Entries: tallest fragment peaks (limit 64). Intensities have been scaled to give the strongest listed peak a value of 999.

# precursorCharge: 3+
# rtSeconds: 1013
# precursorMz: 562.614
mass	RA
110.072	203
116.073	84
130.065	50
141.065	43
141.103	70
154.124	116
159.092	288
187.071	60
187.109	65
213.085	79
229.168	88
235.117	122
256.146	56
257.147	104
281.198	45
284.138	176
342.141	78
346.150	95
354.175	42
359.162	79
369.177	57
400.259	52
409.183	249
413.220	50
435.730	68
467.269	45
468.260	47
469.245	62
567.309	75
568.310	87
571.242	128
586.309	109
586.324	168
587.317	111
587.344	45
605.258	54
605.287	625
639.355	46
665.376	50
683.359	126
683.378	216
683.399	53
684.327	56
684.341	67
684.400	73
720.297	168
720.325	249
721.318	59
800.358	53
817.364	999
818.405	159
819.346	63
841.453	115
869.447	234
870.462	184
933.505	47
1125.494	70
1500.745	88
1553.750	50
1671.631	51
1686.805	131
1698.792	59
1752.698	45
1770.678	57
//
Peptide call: ADGKITPWPDSRDLD (fairly confident)
Modifications: none
Molecular formula: C73H112N20O26
Intensity explained: 52%
Bonds covered: 6 of 14
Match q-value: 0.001
Taxon: Homo sapiens
Observed mass: 1684.820 Da
Order not fixed by the main ion series: A1-D2, G3-T6, S11-D15
Peaks accounted for:
  159.092 imm. W
  187.071 b2
  213.085 internal PD
  256.146 internal PW-CO
  284.138 internal PW
  354.175 b4-H2O
  409.183 y7++
  467.269 b5-H2O
  568.310 b6-H2O
  571.242 internal PDSRD
  586.324 b6
  605.287 y5
  683.378 b7
  684.327 internal PDSRDL
  720.325 y6
  800.358 y7-NH3
  817.364 y7
  841.453 a8
  869.447 b8

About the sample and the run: Sample species: Homo sapiens. Conditions of this sample: run type: fraction series; strain: IHW09084; material: HLA-homozygous B lymphoblastoid cells; medium: RPMI with 15% fetal bovine serum and sodium pyruvate; extract: HLA-DQ-bound peptides (SPVL3 antibody affinity eluate); fraction: RP-HPLC fraction 20. Proteolytic digestion was not part of the sample preparation. The mass spectrometer was TripleTOF 5600.